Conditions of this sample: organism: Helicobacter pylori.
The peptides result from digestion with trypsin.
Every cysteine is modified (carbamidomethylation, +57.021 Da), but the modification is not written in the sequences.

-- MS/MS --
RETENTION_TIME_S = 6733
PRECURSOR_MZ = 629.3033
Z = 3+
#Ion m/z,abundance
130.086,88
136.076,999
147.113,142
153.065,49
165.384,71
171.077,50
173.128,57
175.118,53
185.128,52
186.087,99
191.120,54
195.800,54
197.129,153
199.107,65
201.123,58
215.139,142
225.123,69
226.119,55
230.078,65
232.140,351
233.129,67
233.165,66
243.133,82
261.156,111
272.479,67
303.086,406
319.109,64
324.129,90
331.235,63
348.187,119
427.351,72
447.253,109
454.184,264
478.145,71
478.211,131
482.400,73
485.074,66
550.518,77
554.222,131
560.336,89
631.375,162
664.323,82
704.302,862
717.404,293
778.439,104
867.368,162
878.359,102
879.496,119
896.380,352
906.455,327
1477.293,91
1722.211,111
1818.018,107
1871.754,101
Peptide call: MHNAPILELYPEMDGR
Certainty: almost certain
Other candidates: none
Modified residues: none
Elemental formula: C82H128N22O25S2
Calculated monoisotopic mass: 1884.8862 Da
Precursor mass error: +1.0 ppm
Intensity explained: 46%
Cleavages seen: 8 of 15
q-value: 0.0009
Neutral mass: 1884.888 Da
Order not shown by the fragments: M1-A4, P5-I6, L7-E8, P11-E12, M13-D14
Peak annotations: 136.08 (immonium Y), 175.12 (y1), 186.09 (internal NA), 215.14 (internal LE-CO), 225.12 (internal LE-H2O), 232.14 (y2), 243.13 (internal LE), 454.18 (b4), 478.21 (y4), 664.32 (b6), 704.30 (y6), 867.37 (y7), 906.46 (b8)